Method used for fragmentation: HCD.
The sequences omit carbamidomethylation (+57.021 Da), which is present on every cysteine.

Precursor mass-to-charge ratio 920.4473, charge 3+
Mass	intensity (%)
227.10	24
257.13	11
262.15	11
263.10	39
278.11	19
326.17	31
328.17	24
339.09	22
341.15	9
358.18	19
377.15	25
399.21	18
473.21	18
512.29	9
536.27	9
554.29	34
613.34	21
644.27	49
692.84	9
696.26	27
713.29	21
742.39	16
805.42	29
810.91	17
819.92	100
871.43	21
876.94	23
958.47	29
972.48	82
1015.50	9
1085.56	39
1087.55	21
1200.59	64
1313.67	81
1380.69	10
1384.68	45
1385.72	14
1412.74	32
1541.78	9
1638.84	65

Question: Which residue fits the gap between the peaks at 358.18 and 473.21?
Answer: Observed difference: 115.03. Matching residue: aspartate (D). Residue mass: 115.03.

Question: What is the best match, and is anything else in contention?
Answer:
- (pyro)-QVFDNGSIYNPEVLDITEETLHSR (almost certain)

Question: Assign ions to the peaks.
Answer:
mz,ion
227.10,internal PE
262.15,y2
263.10,internal FD
278.11,internal YN
326.17,internal PEV
341.15,b3-NH3
358.18,b3
377.15,internal FDN
399.21,y3
473.21,b4
512.29,y4
554.29,internal PEVLD
613.34,y5
644.27,b6
713.29,b7-H2O
742.39,y6
810.91,y14-H2O²⁺
819.92,y14²⁺
871.43,y7
876.94,y15²⁺
958.47,y16²⁺
972.48,y8
1085.56,y9
1200.59,y10
1313.67,y11
1412.74,y12
1541.78,y13
1638.84,y14

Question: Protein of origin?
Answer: Large ribosomal subunit protein uL10 (RPLP0, P05388), residues 191 to 214.

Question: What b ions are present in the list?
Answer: b3, b4 and b6.

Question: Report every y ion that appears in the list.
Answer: y2, y3, y4, y5, y6, y7, y8, y9, y10, y11, y12, y13, y14, y15 and y16.

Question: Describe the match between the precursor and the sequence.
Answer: Since the calculated m/z is 920.4435, the error works out to +4.2 ppm.